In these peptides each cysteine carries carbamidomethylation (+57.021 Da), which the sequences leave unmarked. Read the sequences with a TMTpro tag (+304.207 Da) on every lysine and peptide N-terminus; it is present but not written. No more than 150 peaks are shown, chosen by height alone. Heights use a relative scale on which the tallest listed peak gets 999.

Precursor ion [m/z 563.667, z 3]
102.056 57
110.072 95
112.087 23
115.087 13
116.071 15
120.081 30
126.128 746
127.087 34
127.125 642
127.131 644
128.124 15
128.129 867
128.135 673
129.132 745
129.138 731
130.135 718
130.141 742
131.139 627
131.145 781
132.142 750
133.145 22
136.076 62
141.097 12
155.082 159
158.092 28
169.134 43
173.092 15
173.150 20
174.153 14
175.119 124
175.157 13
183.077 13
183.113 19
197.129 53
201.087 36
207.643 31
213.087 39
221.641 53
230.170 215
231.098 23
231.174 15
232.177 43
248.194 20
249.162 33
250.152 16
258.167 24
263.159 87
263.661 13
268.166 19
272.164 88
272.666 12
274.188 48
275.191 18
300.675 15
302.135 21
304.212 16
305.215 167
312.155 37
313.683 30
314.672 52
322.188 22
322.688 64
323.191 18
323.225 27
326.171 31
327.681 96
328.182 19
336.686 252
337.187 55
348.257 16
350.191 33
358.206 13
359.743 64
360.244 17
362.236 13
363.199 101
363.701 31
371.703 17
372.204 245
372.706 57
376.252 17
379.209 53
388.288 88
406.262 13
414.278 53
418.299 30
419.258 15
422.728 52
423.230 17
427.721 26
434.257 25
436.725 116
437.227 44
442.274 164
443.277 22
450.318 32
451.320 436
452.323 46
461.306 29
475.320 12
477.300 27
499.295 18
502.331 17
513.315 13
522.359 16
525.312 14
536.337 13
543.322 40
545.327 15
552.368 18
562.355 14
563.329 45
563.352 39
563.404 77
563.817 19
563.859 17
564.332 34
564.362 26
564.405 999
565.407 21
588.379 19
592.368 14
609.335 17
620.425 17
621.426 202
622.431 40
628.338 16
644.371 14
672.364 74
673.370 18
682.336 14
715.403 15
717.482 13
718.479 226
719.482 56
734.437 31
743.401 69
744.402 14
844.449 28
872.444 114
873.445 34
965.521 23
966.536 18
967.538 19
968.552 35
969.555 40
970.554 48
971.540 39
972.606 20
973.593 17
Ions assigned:
* 128.129 = reporter
* 131.145 = reporter
* 132.142 = reporter
* 126.128 = reporter
* 129.132 = reporter
* 130.141 = reporter
* 129.138 = reporter
* 130.135 = reporter
* 128.135 = reporter
* 127.131 = reporter
* 127.125 = reporter
* 131.139 = reporter
* 451.320 = y1
* 336.686 = b3 2+
* 372.204 = b4 2+
* 718.479 = y4
* 621.426 = y3
* 305.215 = tag ion
* 442.274 = b1
* 155.082 = internal PG
* 436.725 = b5 2+
* 872.444 = b5
* 363.199 = b4-H2O 2+
* 327.681 = b3-H2O 2+
* 110.072 = immonium H
* 272.164 = b2 2+
* 263.159 = b2-H2O 2+
* 672.364 = b3
* 743.401 = b4
* 359.743 = y4 2+
* 372.706 = b4 2+ 13C
* 102.056 = immonium E
* 719.482 = y4 13C
* 337.187 = b3 2+ 13C
* 221.641 = b1 2+
* 197.129 = internal VP
* 414.278 = a1
* 452.323 = y1 13C
* 437.227 = b5 2+ 13C
* 169.134 = internal VP-CO
* 622.431 = y3 13C
* 543.322 = b2
* 213.087 = internal TE-H2O
* 201.087 = internal EA
* 127.087 = internal PG-CO
* 873.445 = b5 13C
* 326.171 = internal EVP
* 363.701 = b4-H2O 2+ 13C
* 844.449 = a5
* 427.721 = b5-H2O 2+
* 231.098 = internal TE
* 443.277 = b1 13C
* 133.145 = reporter
* 302.135 = internal TEA
* 328.182 = b3-H2O 2+ 13C
* 268.166 = internal PGL
* 673.370 = b3 13C
* 360.244 = y4 2+ 13C
* 128.124 = reporter
* 173.092 = internal EA-CO
* 715.403 = a4
* 525.312 = b2-H2O
* 644.371 = a3
* 744.402 = b4 13C
* 183.077 = internal EA-H2O
* 263.661 = b2-H2O 2+ 13C
* 272.666 = b2 2+ 13C
Top candidate: HTEAEVPGLK - 99%
PTMs: only the fixed ones; Formula: C63[13C]14H127N15[15N]4O22; Calculated monoisotopic mass: 1687.9754 Da; Bonds covered: 8 of 9; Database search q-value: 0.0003; Precursor neutral mass: 1687.979 Da

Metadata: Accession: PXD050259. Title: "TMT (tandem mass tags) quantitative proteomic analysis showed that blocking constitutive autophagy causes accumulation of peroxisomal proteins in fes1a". The sample is from Arabidopsis thaliana. Sample conditions: material: seedlings; medium: MS solid medium. The protein sample was treated with trypsin for digestion. Instrument: Q Exactive HF, HCD.